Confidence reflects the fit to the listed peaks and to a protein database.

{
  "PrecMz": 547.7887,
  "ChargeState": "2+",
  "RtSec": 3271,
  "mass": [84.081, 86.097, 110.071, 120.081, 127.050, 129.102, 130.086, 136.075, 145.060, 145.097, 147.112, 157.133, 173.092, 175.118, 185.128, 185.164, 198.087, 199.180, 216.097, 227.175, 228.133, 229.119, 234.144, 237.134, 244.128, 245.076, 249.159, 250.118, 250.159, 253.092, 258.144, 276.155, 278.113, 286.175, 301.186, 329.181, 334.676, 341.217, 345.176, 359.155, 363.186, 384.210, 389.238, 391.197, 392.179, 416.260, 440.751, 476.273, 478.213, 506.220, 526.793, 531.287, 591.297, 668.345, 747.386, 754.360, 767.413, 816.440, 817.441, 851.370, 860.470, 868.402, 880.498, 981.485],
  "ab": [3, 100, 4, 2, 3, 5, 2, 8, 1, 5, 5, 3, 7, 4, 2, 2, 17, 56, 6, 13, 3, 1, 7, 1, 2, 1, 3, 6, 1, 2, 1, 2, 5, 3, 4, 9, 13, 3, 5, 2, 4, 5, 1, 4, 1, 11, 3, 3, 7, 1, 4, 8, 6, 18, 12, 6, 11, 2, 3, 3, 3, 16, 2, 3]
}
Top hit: IINYLDESK
Confidence: 0.99
Mods: none
Formula: C49H79N11O17
Theoretical neutral mass: 1093.5655 Da
Share of listed intensity explained: 60%
Species: Saccharomyces cerevisiae
Annotated peaks:
147.112,y(1)
234.144,y(2)
363.186,y(3)
478.213,y(4)
591.297,y(5)
754.360,y(6)
868.402,y(7)
981.485,y(8)
227.175,b(2)
341.217,b(3)
129.102,y(1)-H2O
130.086,y(1)-NH3
345.176,y(3)-H2O
851.370,y(7)-NH3
199.180,a(2)
228.133,int IN
229.119,int LD
245.076,int DE
250.118,int NY-CO
278.113,int NY
391.197,int INY
392.179,int YLD
506.220,int NYLD
84.081,imm. K-NH3
86.097,imm. L/I
136.075,imm. Y

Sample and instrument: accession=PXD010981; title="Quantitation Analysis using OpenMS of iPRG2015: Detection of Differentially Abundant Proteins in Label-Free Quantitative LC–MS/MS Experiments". The sample is from Saccharomyces cerevisiae. Recorded for this sample: strain: S288c (ATCC 204508); material: tryptic digest of whole cells with spiked-in protein digests; spike-in mixture: sample 1. Peptides were generated by digestion with trypsin. Spectra from Q Exactive, fragmentation method HCD.